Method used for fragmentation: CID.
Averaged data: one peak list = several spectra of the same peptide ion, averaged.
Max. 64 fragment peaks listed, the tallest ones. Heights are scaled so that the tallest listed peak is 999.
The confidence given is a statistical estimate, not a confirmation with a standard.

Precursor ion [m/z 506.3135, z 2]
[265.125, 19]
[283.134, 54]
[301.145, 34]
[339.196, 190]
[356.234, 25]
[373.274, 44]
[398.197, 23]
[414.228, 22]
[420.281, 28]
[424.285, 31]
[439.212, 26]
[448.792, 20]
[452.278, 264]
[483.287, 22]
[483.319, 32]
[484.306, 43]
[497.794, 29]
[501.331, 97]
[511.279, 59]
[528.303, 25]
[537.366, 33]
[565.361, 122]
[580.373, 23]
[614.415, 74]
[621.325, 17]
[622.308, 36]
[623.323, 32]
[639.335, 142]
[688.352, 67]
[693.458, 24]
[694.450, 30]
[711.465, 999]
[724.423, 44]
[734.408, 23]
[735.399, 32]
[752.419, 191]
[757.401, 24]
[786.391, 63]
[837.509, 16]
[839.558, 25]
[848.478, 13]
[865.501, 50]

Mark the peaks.
373.274 [y3 +LIK] | 501.331 [y4 +Q] | 614.415 [y5 +I] | 711.465 [y6 +P] | 356.234 [y6^2] | 839.558 [y7 +K] | 420.281 [y7^2] | 448.792 [y8^2 +G] | 301.145 [b3 +DGK] | 398.197 [b4 +P] | 511.279 [b5 +I] | 639.335 [b6 +Q] | 752.419 [b7 +L] | 865.501 [b8 +I] | 483.319 [y4-H2O] | 484.306 [y4-NH3] | 283.134 [b3-H2O] | 621.325 [b6-H2O] | 622.308 [b6-NH3] | 734.408 [b7-H2O] | 848.478 [b8-NH3] | 483.287 [a5] | 724.423 [a7] | 837.509 [a8] | 497.794 [prec-NH3^2] | 339.196 [internal-PIQ] | 452.278 [internal-PIQL] | 565.361 [internal-PIQLI]

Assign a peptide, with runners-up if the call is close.
DGKPIQLIK
Estimated probability: 0.99
Not ruled out: -

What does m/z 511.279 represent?
The peak at m/z 511.279 is b5: the first 5 residues (DGKPI), charge 1+.

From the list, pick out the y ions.
y3, y4, y5, y6, y7 and y8.

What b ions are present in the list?
b3, b4, b5, b6, b7 and b8.